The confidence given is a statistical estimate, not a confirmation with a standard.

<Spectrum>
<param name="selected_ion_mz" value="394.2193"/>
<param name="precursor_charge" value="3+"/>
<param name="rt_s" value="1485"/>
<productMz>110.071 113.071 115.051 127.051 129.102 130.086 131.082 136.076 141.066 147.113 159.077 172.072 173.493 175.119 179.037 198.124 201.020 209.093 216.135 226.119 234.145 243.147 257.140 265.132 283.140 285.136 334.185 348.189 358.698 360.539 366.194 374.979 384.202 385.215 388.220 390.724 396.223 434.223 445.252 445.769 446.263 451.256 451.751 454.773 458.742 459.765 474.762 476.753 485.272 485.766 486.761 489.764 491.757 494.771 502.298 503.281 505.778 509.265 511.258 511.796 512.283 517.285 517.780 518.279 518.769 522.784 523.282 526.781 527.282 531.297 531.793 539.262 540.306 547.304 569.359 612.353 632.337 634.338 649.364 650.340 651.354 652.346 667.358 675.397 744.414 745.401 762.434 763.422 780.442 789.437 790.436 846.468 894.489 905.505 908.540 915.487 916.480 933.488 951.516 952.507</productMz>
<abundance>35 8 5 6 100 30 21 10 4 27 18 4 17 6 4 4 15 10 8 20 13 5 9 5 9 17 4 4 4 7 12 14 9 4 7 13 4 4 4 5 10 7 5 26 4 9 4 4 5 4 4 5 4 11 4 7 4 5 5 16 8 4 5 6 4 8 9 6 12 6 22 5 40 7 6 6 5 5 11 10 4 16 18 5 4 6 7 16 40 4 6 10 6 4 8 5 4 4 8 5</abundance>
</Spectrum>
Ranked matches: {"TGNKIRYNSK": "99%"}
Modified residues: none
Calculated monoisotopic mass: 1179.6360 Da
Precursor error: +0.0 ppm
Backbone bonds with an ion: 9 of 9
Precursor neutral mass: 1179.636 Da
Fragment assignments: y1-H2O (129.102) | y9^2 (540.306) | y6 (780.442) | y1-NH3 (130.086) | y1 (147.113) | y7^2 (454.773) | y9-NH3^2 (531.793) | a2 (131.082) | y5 (667.358) | b2 (159.077) | y6-NH3 (763.422) | y8^2 (511.796) | y6^2 (390.724) | y2 (234.145) | y5-NH3 (650.340) | y7-NH3^2 (446.263) | imm(Y) (136.076) | y2-H2O (216.135) | y7 (908.540) | precursor-H2O^3 (388.220) | y9^3 (360.539) | y8-NH3^2 (503.281) | y6-H2O (762.434) | int IRYN (547.304) | b9^2 isotope (518.279) | y9-H2O^2 (531.297) | b9-NH3^2 (509.265) | b9^2 (517.780) | y4 (511.258) | y7-H2O^2 (445.769) | y3 (348.189) | b2-H2O (141.066) | y5^2 (334.185)

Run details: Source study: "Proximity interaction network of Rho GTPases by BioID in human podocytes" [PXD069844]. Derived from Homo sapiens. Doxycycline-induced BirA-Rho GTPase, 50 uM biotin 16 h, RIPA lysis, streptavidin pulldown, gel stacking band, trypsin digestion, nanoLC 3 h gradient, Orbitrap Fusion HCD, Mascot search. Conditions of this sample: material: immortalized podocytes, streptavidin pulldown; treatment: BioID bait Rac1; genotype: wild type. Cleavage enzyme: trypsin. Acquisition instrument: Orbitrap Fusion.